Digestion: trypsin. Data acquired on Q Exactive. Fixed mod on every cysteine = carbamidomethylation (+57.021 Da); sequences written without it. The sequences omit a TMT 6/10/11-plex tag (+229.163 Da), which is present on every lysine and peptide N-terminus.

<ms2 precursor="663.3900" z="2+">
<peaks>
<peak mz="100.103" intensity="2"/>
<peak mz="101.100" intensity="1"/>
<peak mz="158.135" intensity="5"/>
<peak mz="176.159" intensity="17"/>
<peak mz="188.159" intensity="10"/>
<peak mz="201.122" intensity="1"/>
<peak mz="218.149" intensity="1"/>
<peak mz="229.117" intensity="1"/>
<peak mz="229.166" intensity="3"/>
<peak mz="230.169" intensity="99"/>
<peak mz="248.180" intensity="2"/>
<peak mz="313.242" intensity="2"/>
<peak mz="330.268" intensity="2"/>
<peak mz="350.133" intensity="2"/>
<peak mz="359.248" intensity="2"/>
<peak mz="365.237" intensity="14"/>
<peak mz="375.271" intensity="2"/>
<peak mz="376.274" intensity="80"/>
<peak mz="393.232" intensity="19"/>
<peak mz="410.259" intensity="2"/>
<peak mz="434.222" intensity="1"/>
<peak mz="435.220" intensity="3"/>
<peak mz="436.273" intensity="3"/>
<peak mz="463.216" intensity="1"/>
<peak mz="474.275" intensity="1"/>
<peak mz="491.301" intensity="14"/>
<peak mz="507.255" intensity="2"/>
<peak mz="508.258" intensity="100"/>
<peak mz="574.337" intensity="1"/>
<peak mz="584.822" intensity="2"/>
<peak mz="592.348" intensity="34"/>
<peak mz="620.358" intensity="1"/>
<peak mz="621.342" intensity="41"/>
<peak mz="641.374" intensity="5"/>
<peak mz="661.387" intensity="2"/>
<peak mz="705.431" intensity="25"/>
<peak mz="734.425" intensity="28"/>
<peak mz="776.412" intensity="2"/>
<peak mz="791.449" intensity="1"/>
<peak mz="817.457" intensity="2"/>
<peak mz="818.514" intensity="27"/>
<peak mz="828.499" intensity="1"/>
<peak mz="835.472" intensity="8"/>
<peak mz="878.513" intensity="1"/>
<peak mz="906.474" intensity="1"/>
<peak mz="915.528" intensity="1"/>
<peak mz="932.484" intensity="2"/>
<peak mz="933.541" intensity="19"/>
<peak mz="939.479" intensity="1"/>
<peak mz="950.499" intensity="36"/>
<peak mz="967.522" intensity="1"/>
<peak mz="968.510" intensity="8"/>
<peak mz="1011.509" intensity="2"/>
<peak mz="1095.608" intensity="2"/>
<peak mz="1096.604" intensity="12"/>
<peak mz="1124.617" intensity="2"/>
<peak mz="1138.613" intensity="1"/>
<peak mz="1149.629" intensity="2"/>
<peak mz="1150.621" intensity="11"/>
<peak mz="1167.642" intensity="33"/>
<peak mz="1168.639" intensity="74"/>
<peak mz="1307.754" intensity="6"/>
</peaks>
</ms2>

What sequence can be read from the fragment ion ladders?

The precursor is at m/z 663.3900, its charge is 2+, and its neutral mass is 1324.765 Da.

In the y series, reading runs from the C-terminus and begins at water plus a proton (19.018):
y1 376.274: +357.256 = K(+229.16)
y2 491.301: +115.027 = D
y3 592.348: +101.047 = T
y4 705.431: +113.083 = L/I
y5 818.514: +113.083 = L/I
y6 933.541: +115.027 = D
Intact peptide (MH+) less the final y ion: 392.23 = Y with the terminal +229.16

Beginning at a proton (1.007), read the b ions from the N-terminus:
b1 393.232: +392.225 = Y with the terminal +229.16
b2 508.258: +115.026 = D
b3 621.342: +113.084 = L/I
b4 734.425: +113.083 = L/I
b5 835.472: +101.047 = T
b6 950.499: +115.027 = D
MH+ minus water minus the last b ion: 357.26 = K(+229.16)

This spectrum was matched to YDIITDK, which has a computed mass of 1324.764 Da. These steps cannot tell L from I.

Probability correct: 99%
Peak identities:
376.27: y1
491.30: y2
592.35: y3
705.43: y4
818.51: y5
933.54: y6
393.23: b1
508.26: b2
621.34: b3
734.43: b4
835.47: b5
950.50: b6
359.25: y1-NH3
474.28: y2-NH3
574.34: y3-H2O
915.53: y6-H2O
817.46: b5-H2O
932.48: b6-H2O
365.24: a1
201.12: internal-DI-CO
229.12: internal-DI
230.17: tag ion